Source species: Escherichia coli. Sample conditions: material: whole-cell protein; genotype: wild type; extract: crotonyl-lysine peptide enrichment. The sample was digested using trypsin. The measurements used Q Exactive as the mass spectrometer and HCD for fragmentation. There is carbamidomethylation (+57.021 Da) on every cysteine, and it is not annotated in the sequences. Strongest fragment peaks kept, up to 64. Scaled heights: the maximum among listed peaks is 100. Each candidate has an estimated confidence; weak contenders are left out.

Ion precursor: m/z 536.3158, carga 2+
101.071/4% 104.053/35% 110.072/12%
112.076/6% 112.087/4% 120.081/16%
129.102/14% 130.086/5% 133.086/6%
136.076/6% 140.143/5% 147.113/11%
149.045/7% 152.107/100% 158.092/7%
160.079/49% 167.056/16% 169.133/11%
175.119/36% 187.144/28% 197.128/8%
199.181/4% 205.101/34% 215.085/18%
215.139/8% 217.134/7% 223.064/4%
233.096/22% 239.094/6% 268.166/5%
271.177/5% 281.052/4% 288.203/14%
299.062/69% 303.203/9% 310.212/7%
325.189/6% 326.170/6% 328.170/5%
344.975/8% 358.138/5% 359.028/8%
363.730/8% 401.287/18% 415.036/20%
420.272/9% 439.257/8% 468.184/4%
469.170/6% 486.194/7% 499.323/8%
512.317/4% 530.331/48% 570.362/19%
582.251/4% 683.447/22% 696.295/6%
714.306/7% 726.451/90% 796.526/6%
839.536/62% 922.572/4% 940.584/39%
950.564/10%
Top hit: MTIK[Crotonyl]ELLR (almost certain, 99%)
Theoretical neutral mass: 1070.6158 Da
Matched intensity: 50%
Bonds covered: 7 of 7
Source protein: Flagellar motor switch protein FliN (fliN, P15070)
Neutral mass: 1070.617 Da
Ions assigned:
  104.05 immonium M
  112.09 immonium R-NH3
  158.09 y(1)-NH3
  175.12 y(1)
  187.14 internal-TI-CO
  197.13 internal-TI-H2O
  205.10 a(2)
  215.09 b(2)-H2O
  215.14 internal-TI
  233.10 b(2)
  271.18 y(2)-NH3
  288.20 y(2)
  310.21 internal-IK[Crotonyl]
  326.17 internal-K[Crotonyl]E
  328.17 b(3)-H2O
  363.73 y(5)^2
  401.29 y(3)
  420.27 y(6)^2
  439.26 internal-IK[Crotonyl]E
  512.32 y(4)-H2O
  530.33 y(4)
  726.45 y(5)
  839.54 y(6)
  922.57 y(7)-H2O
  940.58 y(7)